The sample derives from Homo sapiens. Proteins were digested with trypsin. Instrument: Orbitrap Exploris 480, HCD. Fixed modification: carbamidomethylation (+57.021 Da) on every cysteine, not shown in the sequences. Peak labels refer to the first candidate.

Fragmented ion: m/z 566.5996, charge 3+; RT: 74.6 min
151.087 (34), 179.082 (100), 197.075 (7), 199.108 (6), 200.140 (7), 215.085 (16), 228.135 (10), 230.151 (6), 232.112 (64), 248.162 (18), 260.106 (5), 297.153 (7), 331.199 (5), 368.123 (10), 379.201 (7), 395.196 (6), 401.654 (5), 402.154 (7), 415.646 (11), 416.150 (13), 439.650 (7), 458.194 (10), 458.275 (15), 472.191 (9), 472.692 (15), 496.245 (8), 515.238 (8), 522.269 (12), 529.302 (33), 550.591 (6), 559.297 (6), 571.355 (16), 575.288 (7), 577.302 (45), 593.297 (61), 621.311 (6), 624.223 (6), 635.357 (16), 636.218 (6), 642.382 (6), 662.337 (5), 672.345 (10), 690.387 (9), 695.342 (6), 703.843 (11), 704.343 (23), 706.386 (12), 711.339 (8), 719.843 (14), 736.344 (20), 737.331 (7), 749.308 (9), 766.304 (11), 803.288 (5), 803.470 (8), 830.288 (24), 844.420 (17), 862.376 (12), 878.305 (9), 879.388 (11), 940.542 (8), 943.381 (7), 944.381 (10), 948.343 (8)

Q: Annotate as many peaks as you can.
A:
- y2, 248.162
- y3, 379.201
- y5, 577.302
- y6, 690.387
- y7, 803.470
- y8, 940.542
- y11^2, 662.337
- y12^2, 719.843
- b2, 260.106
- y2-H2O, 230.151
- y5-H2O, 559.297
- y12-NH3^2, 711.339
- a2, 232.112
- internal-DDH, 368.123

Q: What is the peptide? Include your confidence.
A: CVDDHMHLIPTMTK, probability 0.99

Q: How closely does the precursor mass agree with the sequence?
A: Error +2.0 ppm vs. calculated m/z 566.5984.

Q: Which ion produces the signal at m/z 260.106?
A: The m/z 260.106 peak is b2, meaning the first 2 residues (CV), charge 1+.

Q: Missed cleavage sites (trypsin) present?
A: None.